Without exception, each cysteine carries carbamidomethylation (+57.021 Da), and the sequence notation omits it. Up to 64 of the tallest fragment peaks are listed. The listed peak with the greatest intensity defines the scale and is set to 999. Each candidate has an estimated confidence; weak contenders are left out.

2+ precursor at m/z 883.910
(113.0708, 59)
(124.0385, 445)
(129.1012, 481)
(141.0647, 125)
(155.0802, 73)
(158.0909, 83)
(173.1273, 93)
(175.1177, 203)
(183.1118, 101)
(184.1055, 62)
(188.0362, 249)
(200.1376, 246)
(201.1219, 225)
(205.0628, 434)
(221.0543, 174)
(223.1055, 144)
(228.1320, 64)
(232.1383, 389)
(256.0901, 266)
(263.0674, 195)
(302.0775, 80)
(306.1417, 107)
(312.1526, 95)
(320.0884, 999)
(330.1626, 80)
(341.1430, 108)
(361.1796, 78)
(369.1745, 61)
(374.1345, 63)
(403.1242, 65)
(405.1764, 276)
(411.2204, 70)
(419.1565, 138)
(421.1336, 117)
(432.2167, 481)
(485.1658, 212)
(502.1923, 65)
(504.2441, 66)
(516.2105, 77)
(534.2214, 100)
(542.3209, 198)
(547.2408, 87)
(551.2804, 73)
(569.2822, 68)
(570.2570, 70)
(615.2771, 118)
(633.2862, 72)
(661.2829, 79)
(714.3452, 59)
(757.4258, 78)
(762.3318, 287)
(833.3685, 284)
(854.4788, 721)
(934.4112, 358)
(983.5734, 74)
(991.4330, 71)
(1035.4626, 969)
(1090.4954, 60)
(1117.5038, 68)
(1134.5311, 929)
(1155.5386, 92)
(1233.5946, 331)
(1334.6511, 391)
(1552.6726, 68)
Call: GM[Oxidation]DITVVTTATNDAEGR (very high)
Formula: C70H119N21O30S
Theoretical neutral mass: 1765.8152 Da
Share of listed intensity explained: 63%
Bond coverage: 15 of 16
Protein: Large ribosomal subunit protein uL5 (rplE, Q9L0C8)
Ion assignments: {"b(2)-CH4SO": 141.0647, "y(1)-NH3": 158.0909, "TV-CO internal": 173.1273, "y(1)": 175.1177, "TV-H2O internal": 183.1118, "TV internal": 201.1219, "b(2)": 205.0628, "y(2)": 232.1383, "b(3)-CH4SO": 256.0901, "M[Oxidation]D internal": 263.0674, "b(3)-H2O": 302.0775, "DIT-H2O internal": 312.1526, "b(3)": 320.0884, "DIT internal": 330.1626, "y(3)": 361.1796, "b(4)-CH4SO": 369.1745, "y(4)": 432.2167, "b(5)-H2O": 516.2105, "b(5)": 534.2214, "y(5)": 547.2408, "b(6)-H2O": 615.2771, "b(6)": 633.2862, "y(6)": 661.2829, "b(7)-H2O": 714.3452, "y(7)": 762.3318, "y(8)": 833.3685, "y(9)": 934.4112, "y(10)": 1035.4626, "y(11)-NH3": 1117.5038, "y(11)": 1134.5311, "y(12)": 1233.5946, "y(13)": 1334.6511}

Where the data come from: Derived from Streptomyces coelicolor A3(2). The sample: strain: A3(2); material: 70S ribosome fraction; genotype: wild type; treatment: untreated. Protease: trypsin. Peptides were fragmented with HCD and the spectra were recorded on Q Exactive.